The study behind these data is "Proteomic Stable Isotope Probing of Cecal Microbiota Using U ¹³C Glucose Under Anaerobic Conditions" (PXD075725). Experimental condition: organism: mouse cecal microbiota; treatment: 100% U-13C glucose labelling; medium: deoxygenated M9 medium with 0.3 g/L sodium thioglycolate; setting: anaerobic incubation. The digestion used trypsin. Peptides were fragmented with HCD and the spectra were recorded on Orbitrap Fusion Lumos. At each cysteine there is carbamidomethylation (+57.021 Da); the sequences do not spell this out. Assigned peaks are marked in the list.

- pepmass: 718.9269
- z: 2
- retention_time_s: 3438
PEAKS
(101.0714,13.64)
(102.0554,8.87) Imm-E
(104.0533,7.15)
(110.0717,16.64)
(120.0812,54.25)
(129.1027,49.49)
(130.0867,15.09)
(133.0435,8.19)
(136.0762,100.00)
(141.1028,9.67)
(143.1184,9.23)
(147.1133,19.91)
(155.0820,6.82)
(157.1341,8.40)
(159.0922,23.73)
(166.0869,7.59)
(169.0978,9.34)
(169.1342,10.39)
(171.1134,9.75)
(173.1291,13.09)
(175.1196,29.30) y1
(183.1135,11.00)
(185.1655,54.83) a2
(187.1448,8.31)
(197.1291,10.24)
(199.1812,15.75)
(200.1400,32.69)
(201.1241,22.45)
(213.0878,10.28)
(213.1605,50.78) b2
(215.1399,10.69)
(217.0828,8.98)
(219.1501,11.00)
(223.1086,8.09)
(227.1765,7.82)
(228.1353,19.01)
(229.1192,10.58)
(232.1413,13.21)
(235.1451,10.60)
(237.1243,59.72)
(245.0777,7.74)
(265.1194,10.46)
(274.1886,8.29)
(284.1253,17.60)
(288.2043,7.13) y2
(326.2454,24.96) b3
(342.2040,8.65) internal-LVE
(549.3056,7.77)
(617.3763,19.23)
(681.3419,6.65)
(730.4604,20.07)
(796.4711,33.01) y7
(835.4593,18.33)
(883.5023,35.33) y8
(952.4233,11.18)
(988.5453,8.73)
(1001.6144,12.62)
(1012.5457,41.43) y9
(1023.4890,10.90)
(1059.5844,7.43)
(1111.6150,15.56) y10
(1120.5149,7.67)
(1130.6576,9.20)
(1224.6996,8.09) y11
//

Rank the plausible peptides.
LVLVESPSNPLLR (confidence 99%)